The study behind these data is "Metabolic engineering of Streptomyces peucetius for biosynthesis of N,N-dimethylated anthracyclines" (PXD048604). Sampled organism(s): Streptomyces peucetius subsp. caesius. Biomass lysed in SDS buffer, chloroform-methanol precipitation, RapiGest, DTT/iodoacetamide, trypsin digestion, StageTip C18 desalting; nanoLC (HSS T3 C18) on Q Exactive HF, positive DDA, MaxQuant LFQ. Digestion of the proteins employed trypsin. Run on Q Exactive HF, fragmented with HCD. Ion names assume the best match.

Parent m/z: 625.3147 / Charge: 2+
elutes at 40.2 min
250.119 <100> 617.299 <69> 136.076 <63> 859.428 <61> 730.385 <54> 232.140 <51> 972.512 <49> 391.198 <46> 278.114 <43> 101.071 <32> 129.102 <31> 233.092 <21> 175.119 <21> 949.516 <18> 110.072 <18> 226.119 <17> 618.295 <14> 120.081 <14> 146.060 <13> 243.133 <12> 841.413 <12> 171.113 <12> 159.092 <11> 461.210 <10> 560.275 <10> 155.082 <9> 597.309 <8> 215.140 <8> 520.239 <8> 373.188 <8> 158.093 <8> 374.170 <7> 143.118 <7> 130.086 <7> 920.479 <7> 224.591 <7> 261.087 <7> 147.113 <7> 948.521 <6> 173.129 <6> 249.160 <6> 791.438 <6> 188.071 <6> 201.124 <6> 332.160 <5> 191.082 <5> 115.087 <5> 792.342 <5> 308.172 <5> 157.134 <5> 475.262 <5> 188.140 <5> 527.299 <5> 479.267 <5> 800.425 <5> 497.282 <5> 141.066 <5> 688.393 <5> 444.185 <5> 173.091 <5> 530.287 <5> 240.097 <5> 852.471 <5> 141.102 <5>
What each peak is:
175.119 y1
232.140 y2
461.210 y4
560.275 y5
617.299 y6
730.385 y7
859.428 y8
972.512 y9
278.114 b2
391.198 b3
520.239 b4
158.093 y1-NH3
444.185 y4-NH3
841.413 y8-H2O
261.087 b2-NH3
373.188 b3-H2O
374.170 b3-NH3
250.119 a2
143.118 internal-IG-CO
171.113 internal-IG
215.140 internal-LE-CO
243.133 internal-LE
136.076 imm Y
Peptide matches: {"NYLEIGVNDGR": "almost certain"}
Calculated monoisotopic mass: 1248.6099 Da
Error: +4.0 ppm
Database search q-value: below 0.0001
Source protein: Class I SAM-dependent methyltransferase (OGH68_11760, A0ABY6I8K3)
Residues: 18-28
Neutral mass: 1248.615 Da